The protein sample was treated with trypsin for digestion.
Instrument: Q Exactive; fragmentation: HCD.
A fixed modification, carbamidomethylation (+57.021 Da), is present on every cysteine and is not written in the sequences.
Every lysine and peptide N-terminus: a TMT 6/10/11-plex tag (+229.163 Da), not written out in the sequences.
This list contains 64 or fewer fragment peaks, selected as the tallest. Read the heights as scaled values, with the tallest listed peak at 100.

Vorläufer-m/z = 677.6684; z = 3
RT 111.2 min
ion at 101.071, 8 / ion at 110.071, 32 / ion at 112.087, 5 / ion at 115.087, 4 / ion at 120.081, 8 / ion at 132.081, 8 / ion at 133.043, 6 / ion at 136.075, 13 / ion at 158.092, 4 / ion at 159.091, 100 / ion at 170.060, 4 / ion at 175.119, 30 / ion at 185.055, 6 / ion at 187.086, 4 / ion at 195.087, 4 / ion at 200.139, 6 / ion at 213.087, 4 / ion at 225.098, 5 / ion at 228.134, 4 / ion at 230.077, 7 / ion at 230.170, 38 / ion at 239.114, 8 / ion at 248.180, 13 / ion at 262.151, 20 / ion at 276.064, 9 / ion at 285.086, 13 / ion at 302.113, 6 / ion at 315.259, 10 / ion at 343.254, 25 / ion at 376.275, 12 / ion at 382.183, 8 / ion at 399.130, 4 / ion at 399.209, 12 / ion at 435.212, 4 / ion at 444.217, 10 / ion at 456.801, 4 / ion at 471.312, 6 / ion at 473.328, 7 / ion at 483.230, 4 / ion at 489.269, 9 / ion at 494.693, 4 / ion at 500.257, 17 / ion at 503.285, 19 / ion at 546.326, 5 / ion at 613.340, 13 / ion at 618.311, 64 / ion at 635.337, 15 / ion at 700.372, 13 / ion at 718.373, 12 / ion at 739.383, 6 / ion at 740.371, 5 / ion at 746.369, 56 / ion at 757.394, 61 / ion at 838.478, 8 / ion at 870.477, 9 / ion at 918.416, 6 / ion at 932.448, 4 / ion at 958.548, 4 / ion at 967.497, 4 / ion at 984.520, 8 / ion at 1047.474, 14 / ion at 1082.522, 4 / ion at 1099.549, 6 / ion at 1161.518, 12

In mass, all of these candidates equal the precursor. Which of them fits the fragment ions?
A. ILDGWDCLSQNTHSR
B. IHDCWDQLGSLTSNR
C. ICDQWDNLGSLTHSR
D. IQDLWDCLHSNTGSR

C, which is ICDQWDNLGSLTHSR. Matches among the b and y ions: 5 for A, 2 for B, 17 for C and 4 for D.

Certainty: secure, 99%
Assigned peaks:
m/z 101.071: immonium Q
m/z 110.071: immonium H
m/z 112.087: immonium R-NH3
m/z 133.043: immonium C(cam)
m/z 158.092: y1-NH3
m/z 159.091: immonium W
m/z 175.119: y1
m/z 200.139: int NL-CO
m/z 225.098: int HS
m/z 228.134: int NL
m/z 230.077: int DN
m/z 230.170: whole tag
m/z 239.114: int TH
m/z 262.151: y2
m/z 276.064: int CD
m/z 302.113: int WD
m/z 315.259: a1
m/z 343.254: b1
m/z 382.183: y3-NH3
m/z 399.209: y3
m/z 483.230: y4-NH3
m/z 500.257: y4
m/z 503.285: b2
m/z 613.340: y5
m/z 618.311: b3
m/z 700.372: y6
m/z 718.373: a4
m/z 739.383: y7-H2O
m/z 740.371: y7-NH3
m/z 746.369: b4
m/z 757.394: y7
m/z 870.477: y8
m/z 932.448: b5
m/z 967.497: y9-NH3
m/z 984.520: y9
m/z 1047.474: b6
m/z 1082.522: y10-NH3
m/z 1099.549: y10
m/z 1161.518: b7